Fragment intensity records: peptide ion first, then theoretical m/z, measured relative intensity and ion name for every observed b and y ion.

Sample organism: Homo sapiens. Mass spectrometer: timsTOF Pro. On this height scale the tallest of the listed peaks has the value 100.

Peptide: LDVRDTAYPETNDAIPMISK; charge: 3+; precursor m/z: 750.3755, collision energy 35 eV
347.229 : 12 "y3+"
516.261 : 32 "b9++"
575.322 : 100 "y5+"
580.783 : 39 "b10++"
658.332 : 46 "y12++"
688.406 : 27 "y6+"
700.362 : 13 "b6+"
739.863 : 40 "y13++"
745.842 : 46 "b13++"
759.443 : 21 "y7+"
771.400 : 36 "b7+"
781.360 : 37 "b14++"
874.470 : 45 "y8+"
934.463 : 94 "b8+"
988.513 : 28 "y9+"
1089.561 : 25 "y10+"
1160.558 : 25 "b10+"
1315.656 : 20 "y12+"

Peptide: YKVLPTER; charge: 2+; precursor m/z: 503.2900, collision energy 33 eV
304.162 : 53 "y2+"
391.234 : 64 "b3+"
405.209 : 46 "y3+"
502.262 : 56 "y4+"
615.346 : 48 "y5+"
714.414 : 100 "y6+"
842.509 : 39 "y7+"

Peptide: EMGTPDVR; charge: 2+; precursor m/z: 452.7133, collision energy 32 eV
274.187 : 100 "y2+"
389.214 : 31 "y3+"
486.267 : 93 "y4+"
587.315 : 41 "y5+"
644.336 : 75 "y6+"
775.377 : 27 "y7+"

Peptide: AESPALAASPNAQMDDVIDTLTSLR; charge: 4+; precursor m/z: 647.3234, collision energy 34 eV
288.203 : 53 "y2+"
375.235 : 85 "y3+"
476.283 : 57 "y4+"
589.367 : 100 "y5+"

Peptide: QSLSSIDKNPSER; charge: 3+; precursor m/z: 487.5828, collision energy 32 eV
329.182 : 72 "b3+"
391.194 : 51 "y3+"
423.209 : 58 "y7++"
430.230 : 55 "b8++"
488.246 : 80 "y4+"
566.783 : 68 "y10++"
602.289 : 100 "y5+"
730.384 : 44 "y6+"
845.411 : 28 "y7+"
1045.527 : 39 "y9+"
1132.559 : 25 "y10+"